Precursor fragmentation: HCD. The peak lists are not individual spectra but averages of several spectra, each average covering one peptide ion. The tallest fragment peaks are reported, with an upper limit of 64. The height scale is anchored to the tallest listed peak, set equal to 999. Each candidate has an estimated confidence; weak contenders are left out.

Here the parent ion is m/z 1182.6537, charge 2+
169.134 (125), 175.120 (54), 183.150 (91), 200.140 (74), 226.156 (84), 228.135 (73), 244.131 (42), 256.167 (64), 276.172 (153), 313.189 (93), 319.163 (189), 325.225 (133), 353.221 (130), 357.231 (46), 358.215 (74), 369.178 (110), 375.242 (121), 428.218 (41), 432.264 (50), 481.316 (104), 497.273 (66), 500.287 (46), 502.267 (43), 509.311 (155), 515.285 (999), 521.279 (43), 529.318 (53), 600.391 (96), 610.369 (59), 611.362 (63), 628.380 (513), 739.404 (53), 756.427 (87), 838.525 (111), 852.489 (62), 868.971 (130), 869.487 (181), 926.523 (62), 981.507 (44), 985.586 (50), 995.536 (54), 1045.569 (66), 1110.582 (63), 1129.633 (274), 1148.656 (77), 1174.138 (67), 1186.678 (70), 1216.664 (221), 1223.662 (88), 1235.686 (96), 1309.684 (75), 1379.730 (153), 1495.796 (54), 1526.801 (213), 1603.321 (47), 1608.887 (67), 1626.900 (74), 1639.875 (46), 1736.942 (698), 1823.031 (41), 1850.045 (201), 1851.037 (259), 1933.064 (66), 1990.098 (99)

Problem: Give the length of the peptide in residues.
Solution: The peptide is 21 residues long.

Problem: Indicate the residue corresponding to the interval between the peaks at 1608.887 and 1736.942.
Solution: Spacing 128.055 -> glutamine (Q), residue mass 128.059.

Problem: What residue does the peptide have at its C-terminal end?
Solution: K (lysine).

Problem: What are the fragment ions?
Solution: y3 +GDK at 319.16, y5 +PV at 515.29, y7 +QL at 756.43, y10 +PYL at 1129.63, y11 +S at 1216.66, y12 +Y at 1379.73, y13 +F at 1526.80, y14 +I at 1639.88, y17 +PVP at 1933.06, y18 +G at 1990.10, y18(2+) at 995.54, b2 +FK at 276.17, b3 +V at 375.24, b4 +G at 432.26, b5 +P at 529.32, b6 +V at 628.38, b8 +PI at 838.53, b9 +F at 985.59, b10 +Y at 1148.66, b11 +S at 1235.69, b13 +PY at 1495.80, b14 +L at 1608.89, b15 +Q at 1736.94, b15(2+) at 868.97, b16 +L at 1850.05, y2-H2O at 244.13, y5-H2O at 497.27, y7-NH3 at 739.40, y8-NH3 at 852.49, b3-H2O at 357.23, b3-NH3 at 358.22, b6-H2O at 610.37, b6-NH3 at 611.36, a6 at 600.39, precursor-NH3(2+) at 1174.14, int VGPV at 353.22, int PVGD at 369.18, int PYLQ at 502.27, int PIFY at 521.28, b15(2+) iso1 at 869.49, b16 iso1 at 1851.04

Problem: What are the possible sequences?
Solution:
1. FKVGPVPIFYSPYLQLPVGDK, 0.99

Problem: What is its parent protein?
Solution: LPS-assembly protein LptD (lptD, P31554), residues 203 to 223.

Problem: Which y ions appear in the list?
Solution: y3, y5, y7, y10, y11, y12, y13, y14, y17 and y18.

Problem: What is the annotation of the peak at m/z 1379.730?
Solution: Peak at m/z 1379.730, assigned y12: the last 12 residues (YSPYLQLPVGDK), charge 1+.